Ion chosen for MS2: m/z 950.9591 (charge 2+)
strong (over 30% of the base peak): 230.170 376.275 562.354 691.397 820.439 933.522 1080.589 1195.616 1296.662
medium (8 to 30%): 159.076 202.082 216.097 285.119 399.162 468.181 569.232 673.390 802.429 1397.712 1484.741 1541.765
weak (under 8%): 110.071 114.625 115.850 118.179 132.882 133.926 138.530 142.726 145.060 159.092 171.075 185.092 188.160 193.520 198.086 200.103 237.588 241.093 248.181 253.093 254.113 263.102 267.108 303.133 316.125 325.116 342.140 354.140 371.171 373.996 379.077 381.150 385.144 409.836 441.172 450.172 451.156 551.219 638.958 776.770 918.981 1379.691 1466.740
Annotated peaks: {"y1": 376.275, "y2": 562.354, "y3": 691.397, "y4": 820.439, "y5": 933.522, "y6": 1080.589, "y7": 1195.616, "y8": 1296.662, "y9": 1397.712, "y10": 1484.741, "y11": 1541.765, "b2": 159.076, "b3": 216.097, "b4": 303.133, "y3-H2O": 673.390, "y4-H2O": 802.429, "y9-H2O": 1379.691, "y10-H2O": 1466.740, "b3-H2O": 198.086, "b4-H2O": 285.119, "b5-H2O": 342.140, "b6-H2O": 399.162, "internal-GS": 145.060, "internal-GGS": 202.082, "internal-DF": 263.102, "immonium W": 159.092, "whole tag": 230.170}
Peptide call: TGGSGGSTTDFLEEWK[TMT6plex], confident
PTMs: a TMT 6/10/11-plex tag on K16 | Chemical formula: C80[13C]4H126N19[15N]O30 | Calculated mass: 1899.9053 Da | Matched intensity: 80% | Bond coverage: 14 of 15 | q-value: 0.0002 | From protein: Pro-apoptotic WT1 regulator (PAWR, A0ABI7X3Y7) | Position in protein: 8-23

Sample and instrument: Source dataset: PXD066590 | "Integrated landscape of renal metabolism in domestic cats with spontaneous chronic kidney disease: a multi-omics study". Species: Felis catus. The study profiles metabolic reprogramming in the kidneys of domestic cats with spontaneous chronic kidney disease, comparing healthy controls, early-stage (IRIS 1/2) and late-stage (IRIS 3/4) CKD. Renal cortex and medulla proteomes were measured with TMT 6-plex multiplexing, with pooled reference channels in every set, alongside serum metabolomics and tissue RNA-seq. Recorded for this sample: material: kidney cortex. Protease used: trypsin. Measured on Orbitrap Fusion Lumos.